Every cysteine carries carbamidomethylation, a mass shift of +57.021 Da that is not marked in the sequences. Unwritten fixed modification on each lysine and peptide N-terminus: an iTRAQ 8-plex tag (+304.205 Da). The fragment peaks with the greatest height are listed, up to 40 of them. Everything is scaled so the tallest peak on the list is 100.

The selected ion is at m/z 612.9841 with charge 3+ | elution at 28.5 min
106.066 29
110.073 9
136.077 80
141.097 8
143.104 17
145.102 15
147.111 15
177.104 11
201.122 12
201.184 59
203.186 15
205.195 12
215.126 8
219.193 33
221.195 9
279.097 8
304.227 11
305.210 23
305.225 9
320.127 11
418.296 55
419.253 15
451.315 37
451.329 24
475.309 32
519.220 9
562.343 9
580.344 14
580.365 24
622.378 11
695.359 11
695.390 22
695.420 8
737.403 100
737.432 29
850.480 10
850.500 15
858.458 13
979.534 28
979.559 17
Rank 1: IGFDLEYDEK
Conf.: confident
Modified residues: only the fixed ones
Molecular formula: C70[13C]14H129N17[15N]2O26
Calculated mass: 1835.9767 Da
Mass error: -25.1 ppm
Intensity explained: 52%
Stretches of unproven order: none
Assigned peaks:
y1 451.315
y2 580.365
y3 695.390
y4 858.458
b1 418.296
b2 475.309
b3 622.378
b4 737.403
b5 850.500
b6 979.534
y2-H2O 562.343
internal-YD 279.097
Imm-Y 136.077
cleaved tag 305.210

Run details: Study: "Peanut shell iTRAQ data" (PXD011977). Biological source: Arachis hypogaea. Sample details: run type: fraction series; material: shell; extract: high-pH reversed-phase peptide fraction; itraq channels: mixed treatment conditions. Digestion was done with trypsin. The instrument used was TripleTOF 5600.